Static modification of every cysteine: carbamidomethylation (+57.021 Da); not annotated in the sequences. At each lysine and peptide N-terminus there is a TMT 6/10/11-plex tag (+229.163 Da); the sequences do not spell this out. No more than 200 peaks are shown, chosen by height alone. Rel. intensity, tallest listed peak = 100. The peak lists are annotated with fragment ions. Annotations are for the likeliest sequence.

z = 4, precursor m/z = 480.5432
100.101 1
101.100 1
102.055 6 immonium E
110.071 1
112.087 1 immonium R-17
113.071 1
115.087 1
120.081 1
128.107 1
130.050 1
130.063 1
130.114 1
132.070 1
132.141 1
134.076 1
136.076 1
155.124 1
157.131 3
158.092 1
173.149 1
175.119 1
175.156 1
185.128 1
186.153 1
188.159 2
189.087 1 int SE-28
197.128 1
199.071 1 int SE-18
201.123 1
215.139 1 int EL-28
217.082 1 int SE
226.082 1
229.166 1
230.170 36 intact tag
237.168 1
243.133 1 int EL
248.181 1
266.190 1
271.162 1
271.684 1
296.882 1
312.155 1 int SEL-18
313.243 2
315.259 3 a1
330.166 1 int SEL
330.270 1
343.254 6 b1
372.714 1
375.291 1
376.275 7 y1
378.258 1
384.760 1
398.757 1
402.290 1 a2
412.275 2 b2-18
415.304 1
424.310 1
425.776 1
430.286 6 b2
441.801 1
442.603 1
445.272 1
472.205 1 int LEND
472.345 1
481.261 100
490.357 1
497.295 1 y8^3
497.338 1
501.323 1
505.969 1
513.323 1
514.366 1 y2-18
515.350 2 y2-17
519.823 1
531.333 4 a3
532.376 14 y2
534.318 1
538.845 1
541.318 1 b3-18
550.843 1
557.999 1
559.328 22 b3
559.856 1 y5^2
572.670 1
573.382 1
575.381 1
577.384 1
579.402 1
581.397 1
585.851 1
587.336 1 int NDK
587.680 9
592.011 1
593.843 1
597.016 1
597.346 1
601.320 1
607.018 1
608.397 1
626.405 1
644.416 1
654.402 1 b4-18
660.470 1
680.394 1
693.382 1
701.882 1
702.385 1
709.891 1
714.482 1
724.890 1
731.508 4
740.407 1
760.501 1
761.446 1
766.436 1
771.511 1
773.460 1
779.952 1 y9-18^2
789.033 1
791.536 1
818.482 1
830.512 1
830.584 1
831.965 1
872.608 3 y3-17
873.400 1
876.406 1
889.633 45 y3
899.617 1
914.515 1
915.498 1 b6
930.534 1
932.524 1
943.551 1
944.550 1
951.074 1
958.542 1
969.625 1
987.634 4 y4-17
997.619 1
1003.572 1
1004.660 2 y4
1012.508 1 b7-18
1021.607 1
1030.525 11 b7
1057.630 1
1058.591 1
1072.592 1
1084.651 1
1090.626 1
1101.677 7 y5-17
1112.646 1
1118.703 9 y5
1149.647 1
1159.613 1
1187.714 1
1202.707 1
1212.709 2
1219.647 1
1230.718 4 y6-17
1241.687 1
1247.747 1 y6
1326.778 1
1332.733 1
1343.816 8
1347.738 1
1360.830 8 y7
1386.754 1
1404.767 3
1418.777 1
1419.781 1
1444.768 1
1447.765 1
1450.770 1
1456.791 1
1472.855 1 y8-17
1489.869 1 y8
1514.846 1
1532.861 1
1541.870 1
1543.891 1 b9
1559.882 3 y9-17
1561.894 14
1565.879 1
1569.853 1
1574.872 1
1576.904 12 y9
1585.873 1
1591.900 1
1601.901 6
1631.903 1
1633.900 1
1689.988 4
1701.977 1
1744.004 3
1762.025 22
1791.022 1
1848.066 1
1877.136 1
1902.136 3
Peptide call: ISELENDKRK
Conf.: 0.99
Lower-ranked matches: none
Formula: C75[13C]12H150N19[15N]3O25
Calculated mass: 1918.1456 Da
Mass error: -1.0 ppm
Intensity explained: 48%
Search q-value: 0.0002
Taxon: Staphylococcus aureus
Observed mass: 1918.144 Da
Order taken from the database: none

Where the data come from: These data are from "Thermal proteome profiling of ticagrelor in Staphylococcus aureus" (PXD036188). The sample derives from Staphylococcus aureus. Recorded for this sample: tmt mix: ticagrelor doses and temperatures (2D thermal proteome profiling). The peptides result from digestion with trypsin. The instrument in this experiment was Q Exactive.